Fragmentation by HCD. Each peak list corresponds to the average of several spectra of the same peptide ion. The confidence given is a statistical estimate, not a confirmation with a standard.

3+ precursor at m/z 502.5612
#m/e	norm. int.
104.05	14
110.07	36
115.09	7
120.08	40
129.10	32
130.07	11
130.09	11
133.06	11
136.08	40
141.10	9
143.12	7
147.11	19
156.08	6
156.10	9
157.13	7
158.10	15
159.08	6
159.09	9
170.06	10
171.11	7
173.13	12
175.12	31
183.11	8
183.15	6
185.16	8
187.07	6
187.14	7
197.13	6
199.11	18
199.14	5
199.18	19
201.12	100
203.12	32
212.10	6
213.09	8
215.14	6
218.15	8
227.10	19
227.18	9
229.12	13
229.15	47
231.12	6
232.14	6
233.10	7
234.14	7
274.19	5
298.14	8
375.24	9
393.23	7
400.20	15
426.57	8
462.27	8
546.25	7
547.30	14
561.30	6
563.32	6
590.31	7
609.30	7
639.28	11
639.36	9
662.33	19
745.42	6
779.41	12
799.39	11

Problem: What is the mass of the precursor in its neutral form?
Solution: It is 1504.662 Da, since (m/z − 1.00728) × 3 gives that value.

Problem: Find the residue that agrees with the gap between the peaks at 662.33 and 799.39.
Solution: Peak-to-peak difference 137.06; matches histidine (H), residue mass 137.06.

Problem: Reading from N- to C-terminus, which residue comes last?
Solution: Arginine (R)

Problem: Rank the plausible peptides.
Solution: DIADYEHN(+0.98)QLMR [0.99]

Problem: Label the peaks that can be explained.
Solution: 104.05 immonium M | 110.07 immonium H | 136.08 immonium Y | 175.12 y1 | 201.12 a2 | 229.12 b2 | 400.20 y6 2+ | 546.25 y8 2+ | 547.30 y4 | 639.28 y10 2+ | 662.33 y5 | 799.39 y6

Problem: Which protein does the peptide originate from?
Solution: Phosphoenolpyruvate carboxylase (ppc, P00864), residues 165 to 176.